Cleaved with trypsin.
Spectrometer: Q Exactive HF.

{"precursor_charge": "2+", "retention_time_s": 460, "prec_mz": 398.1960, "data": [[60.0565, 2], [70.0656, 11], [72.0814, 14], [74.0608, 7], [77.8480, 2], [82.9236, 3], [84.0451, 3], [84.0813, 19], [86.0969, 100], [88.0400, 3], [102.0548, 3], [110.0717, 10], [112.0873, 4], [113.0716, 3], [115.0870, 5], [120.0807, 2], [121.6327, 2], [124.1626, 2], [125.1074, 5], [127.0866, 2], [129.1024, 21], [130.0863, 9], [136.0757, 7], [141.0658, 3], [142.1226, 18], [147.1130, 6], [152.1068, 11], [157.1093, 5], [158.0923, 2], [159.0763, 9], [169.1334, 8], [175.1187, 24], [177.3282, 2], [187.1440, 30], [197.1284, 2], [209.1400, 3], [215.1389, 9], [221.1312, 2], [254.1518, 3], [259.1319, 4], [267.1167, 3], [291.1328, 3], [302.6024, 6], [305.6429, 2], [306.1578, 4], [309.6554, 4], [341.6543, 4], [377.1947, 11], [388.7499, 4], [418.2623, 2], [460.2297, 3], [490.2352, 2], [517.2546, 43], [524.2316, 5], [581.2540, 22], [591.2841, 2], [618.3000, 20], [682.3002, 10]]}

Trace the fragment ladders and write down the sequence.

The neutral mass is 794.377 Da for the 2+ precursor at m/z 398.1960.

y series read C-terminus first; origin at water plus a proton (19.018):
y1 175.1187: +156.1009 = R
y2 306.1578: +131.0391 = M
y3 377.1947: +71.0369 = A
y4 524.2316: +147.0369 = M(+15.99)
y5 581.2540: +57.0224 = G
y6 682.3002: +101.0462 = T
Delta mass, final y ion to intact peptide (MH+): 113.08 = L/I

From the N-terminus, the b series, with one proton (1.007) as its origin:
b2 215.1389: +214.1316 = a mass that would fit L/I + T
b? 490.2352: +275.0963 = a mass that would fit M(+15.99) + Q
Spacing between the final b ion and MH+ minus water: 287.14 = a mass that would fit M + R, or T + W

The peptide comes out as LTGM[+15.9949]AMR, calculated mass 794.378 Da. The ladders do not distinguish L from I.

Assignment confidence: 99%
Matched peaks: {"immonium T": 74.06, "immonium L/I": 86.10, "immonium R-NH3": 112.09, "internal TG-H2O": 141.07, "y1-H2O": 157.11, "y1-NH3": 158.09, "internal TG": 159.08, "y1": 175.12, "a2": 187.14, "b2-H2O": 197.13, "b2": 215.14, "b3-H2O": 254.15, "y5-CH4SO++": 259.13, "y5++": 291.13, "y2": 306.16, "y6-CH4SO++": 309.66, "y6++": 341.65, "y3": 377.19, "y4-CH4SO": 460.23, "b5": 490.24, "y5-CH4SO": 517.25, "y4": 524.23, "y5": 581.25, "y6-CH4SO": 618.30, "y6": 682.30}